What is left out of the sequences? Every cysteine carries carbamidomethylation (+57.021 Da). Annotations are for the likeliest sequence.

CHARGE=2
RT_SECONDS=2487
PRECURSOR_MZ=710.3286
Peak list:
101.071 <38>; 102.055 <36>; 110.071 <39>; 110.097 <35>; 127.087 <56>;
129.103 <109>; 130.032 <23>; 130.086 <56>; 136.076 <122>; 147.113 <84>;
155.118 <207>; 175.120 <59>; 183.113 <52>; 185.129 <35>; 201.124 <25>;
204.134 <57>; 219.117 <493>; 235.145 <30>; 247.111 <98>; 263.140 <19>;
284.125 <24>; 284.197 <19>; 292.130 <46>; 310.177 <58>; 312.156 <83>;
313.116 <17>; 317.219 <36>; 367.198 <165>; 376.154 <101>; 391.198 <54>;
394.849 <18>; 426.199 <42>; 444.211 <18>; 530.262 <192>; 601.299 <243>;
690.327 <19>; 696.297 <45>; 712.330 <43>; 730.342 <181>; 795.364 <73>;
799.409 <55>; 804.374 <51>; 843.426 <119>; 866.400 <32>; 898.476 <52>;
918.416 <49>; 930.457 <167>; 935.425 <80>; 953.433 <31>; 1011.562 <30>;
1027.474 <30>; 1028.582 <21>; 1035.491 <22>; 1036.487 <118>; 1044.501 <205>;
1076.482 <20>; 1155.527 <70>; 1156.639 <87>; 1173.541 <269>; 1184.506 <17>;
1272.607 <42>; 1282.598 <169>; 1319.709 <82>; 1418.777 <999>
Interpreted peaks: 102.055 = imm. E, 129.103 = y1-H2O, 130.086 = y1-NH3, 136.076 = imm. Y, 147.113 = y1, 183.113 = b2-CH4SO, 201.124 = internal SL, 219.117 = a2, 247.111 = b2, 292.130 = internal AYG, 310.177 = y2, 312.156 = b3-CH4SO, 367.198 = y3, 376.154 = b3, 426.199 = b4-CH4SO, 444.211 = internal ENSL, 530.262 = y4, 601.299 = y5, 712.330 = y6-H2O, 730.342 = y6, 843.426 = y7, 930.457 = y8, 1027.474 = y9-NH3, 1044.501 = y9, 1155.527 = y10-H2O, 1173.541 = y10, 1272.607 = y11
Call: M[Oxidation]VENSLEAYGYK, very high
Modified residues: oxidation on M1; Calculated mass: 1418.6388 Da; Precursor error: +2.7 ppm; Cleavages seen: 11 of 11; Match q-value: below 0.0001; Measured neutral mass: 1418.643 Da
Looks chimeric with: GSDEVAHVASVSANNDEEIGK (3+, m/z 710.00): 204.134 = y2, 317.219 = y3, 690.327 = y6, 696.297 = b7, 795.364 = b8, 804.374 = y7, 866.400 = b9, 918.416 = y8, 953.433 = b10, 1076.482 = y10

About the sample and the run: Sample details: organism: Treponema phagedenis; material: cell pellet. Digestion was done with trypsin. What were the spectra measured on? Q Exactive.